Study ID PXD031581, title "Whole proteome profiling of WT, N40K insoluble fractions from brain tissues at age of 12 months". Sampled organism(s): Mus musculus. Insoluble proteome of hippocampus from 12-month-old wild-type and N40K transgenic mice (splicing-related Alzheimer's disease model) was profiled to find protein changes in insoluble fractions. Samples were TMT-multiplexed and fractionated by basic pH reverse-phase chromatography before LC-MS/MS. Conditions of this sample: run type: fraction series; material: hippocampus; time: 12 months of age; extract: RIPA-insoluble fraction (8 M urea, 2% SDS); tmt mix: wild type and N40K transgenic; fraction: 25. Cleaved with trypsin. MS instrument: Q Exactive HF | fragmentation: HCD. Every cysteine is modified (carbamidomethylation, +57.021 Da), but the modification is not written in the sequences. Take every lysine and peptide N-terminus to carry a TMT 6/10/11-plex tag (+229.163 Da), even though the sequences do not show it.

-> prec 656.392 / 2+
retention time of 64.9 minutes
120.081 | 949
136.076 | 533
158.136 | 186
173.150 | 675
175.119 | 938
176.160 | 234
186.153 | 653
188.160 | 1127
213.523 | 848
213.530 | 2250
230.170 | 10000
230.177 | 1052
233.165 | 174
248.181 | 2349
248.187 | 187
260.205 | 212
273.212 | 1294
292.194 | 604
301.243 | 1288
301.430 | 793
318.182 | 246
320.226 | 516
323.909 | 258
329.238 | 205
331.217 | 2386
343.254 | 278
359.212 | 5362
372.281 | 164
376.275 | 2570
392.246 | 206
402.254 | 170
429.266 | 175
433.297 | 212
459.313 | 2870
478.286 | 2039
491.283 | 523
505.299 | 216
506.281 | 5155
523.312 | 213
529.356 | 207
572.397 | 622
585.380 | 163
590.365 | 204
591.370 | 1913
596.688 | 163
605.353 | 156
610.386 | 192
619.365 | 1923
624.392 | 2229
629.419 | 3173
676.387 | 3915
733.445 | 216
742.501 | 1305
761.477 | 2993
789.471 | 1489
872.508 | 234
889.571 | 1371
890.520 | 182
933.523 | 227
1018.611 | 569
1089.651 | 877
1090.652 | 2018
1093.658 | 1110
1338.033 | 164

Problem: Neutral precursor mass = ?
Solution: 1310.769 Da, found by subtracting 1.00728 from the m/z and multiplying the difference by 2.

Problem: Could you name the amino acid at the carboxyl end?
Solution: K, lysine.

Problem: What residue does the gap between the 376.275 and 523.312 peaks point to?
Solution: Difference 147.037, in line with methionine (M) with oxidation (residue mass 147.035).

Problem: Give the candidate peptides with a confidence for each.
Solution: EFIGIM(ox)K - secure

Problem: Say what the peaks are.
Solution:
120.081 → immonium F
230.170 → tag ion
318.182 → int FIG
331.217 → a(1)
359.212 → b(1)
376.275 → y(1)
459.313 → y(2)-CH4SO
478.286 → a(2)
505.299 → y(2)-H2O
506.281 → b(2)
523.312 → y(2)
572.397 → y(3)-CH4SO
591.370 → a(3)
619.365 → b(3)
624.392 → p-CH4SO++
629.419 → y(4)-CH4SO
676.387 → b(4)
742.501 → y(5)-CH4SO
761.477 → a(5)
789.471 → b(5)
872.508 → b(6)-CH4SO
889.571 → y(6)-CH4SO

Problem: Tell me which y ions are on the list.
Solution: y1 and y2.

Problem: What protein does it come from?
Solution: Calcium uptake protein 3, mitochondrial (Micu3, Q9CTY5), residues 487 to 493.

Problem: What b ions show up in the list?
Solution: b1, b2, b3, b4 and b5.

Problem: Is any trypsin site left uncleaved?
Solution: No missed cleavages.